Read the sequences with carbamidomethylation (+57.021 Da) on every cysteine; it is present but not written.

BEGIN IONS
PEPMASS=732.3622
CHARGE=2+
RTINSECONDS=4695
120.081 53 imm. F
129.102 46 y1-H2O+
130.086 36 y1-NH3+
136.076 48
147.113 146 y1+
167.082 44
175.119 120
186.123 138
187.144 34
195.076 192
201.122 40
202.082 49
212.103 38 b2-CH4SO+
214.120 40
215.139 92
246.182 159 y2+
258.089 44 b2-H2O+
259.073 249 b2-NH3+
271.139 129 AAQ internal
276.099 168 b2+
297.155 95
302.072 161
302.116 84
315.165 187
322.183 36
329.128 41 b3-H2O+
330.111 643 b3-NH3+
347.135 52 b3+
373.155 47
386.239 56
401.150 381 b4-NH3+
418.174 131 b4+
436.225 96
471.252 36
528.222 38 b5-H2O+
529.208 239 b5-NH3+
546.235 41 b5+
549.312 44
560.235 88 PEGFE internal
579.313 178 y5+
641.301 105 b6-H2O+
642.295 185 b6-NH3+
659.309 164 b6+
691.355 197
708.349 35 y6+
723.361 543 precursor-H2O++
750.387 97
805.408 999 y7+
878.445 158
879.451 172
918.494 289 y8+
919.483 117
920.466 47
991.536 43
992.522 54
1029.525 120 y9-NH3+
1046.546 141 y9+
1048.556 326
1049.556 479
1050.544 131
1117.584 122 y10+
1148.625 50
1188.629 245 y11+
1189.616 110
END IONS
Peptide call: QM[+15.9949]AAQLPEGFEVK - firm
Mods: oxidation on M2; Elemental formula: C64H102N16O21S; Theoretical neutral mass: 1462.7126 Da; Matched intensity: 62%; Cleavages seen: 9 of 12; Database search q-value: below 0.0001; Protein: NADPH-dependent FMN reductase (BSQ49_00510, A0A3S6QLP1); Protein positions: 24-36; Species: Liquorilactobacillus hordei

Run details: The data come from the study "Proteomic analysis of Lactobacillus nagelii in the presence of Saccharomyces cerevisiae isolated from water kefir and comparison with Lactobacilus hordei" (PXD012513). Sample details: organism: Liquorilactobacillus hordei; strain: TMW 1.1822; material: whole culture cells; treatment: none (single culture); time: 10 hour; medium: water kefir medium. Proteolytic enzyme: trypsin. MS2 spectra: HCD, acquired on Q Exactive HF.